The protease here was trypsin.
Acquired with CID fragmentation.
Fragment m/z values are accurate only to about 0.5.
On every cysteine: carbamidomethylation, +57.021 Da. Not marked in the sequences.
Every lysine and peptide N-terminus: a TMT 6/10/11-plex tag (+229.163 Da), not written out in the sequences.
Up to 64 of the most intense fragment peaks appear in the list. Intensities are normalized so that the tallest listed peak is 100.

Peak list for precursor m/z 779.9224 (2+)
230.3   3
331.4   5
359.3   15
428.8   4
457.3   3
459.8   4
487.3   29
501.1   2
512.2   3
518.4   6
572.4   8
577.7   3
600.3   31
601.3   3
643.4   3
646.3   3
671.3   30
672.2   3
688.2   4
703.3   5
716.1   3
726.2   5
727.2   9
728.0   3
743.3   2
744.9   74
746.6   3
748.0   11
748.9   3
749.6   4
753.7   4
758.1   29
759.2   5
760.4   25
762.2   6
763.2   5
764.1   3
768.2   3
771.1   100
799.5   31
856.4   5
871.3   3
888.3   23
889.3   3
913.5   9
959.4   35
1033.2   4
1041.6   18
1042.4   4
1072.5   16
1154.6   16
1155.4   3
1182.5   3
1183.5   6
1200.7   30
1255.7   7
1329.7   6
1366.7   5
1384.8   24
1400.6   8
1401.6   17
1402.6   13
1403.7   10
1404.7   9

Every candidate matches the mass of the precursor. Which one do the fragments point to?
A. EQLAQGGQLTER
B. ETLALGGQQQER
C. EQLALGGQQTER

EQLAQGGQLTER, candidate A. Match counts for b and y ions: 19 for A, 8 for B and 11 for C.

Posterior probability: 99%
What each peak is:
331.4,a1
359.3,b1
487.3,b2
518.4,y4
572.4,a3
600.3,b3
601.3,b3 13C
643.4,a4
646.3,y5
671.3,b4
672.2,b4 13C
703.3,y6
743.3,y7-NH3
760.4,y7
771.1,precursor-H2O^2
799.5,b5
856.4,b6
888.3,y8
889.3,y8 13C
913.5,b7
959.4,y9
1041.6,b8
1042.4,b8 13C
1072.5,y10
1154.6,b9
1200.7,y11
1255.7,b10
1366.7,b11-H2O
1384.8,b11